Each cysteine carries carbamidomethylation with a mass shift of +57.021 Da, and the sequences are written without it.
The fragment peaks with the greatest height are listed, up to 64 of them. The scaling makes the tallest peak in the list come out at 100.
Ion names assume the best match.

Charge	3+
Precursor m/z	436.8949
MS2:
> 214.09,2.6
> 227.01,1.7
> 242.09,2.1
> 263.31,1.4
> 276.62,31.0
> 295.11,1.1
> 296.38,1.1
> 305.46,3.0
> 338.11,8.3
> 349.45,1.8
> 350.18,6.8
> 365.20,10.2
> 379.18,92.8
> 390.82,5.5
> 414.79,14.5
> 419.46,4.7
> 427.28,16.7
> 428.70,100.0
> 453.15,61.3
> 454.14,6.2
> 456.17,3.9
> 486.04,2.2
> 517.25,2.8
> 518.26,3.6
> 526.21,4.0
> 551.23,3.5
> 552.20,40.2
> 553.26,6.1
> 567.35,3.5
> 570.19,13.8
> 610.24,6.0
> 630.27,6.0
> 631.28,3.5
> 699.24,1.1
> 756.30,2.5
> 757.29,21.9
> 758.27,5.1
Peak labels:
m/z 428.70: b8++
m/z 379.18: b7++ or y6++
m/z 453.15: y3
m/z 552.20: y4
m/z 276.62: y4++
m/z 757.29: b7
m/z 427.28: y7++
m/z 338.11: y2
m/z 350.18: y5++
m/z 454.14: y3 13C
m/z 553.26: b5
m/z 610.24: b6
m/z 758.27: b7 13C
m/z 456.17: b4
m/z 214.09: b2
m/z 756.30: y6
m/z 699.24: y5
Best hit: GRELPGFVN[Deamidated]YR
Estimated confidence: 98%
Other contenders: none found
Molecular formula: C59H89N17O17 | Monoisotopic mass: 1307.6622 Da | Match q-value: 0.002 | Organism: Homo sapiens

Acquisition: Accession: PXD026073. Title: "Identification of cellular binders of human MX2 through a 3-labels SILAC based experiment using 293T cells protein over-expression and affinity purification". Sample species: Homo sapiens. Protein digestion was performed with trypsin. Analysis was carried out on LTQ Orbitrap Velos. Fragment tolerance: 0.5 m/z.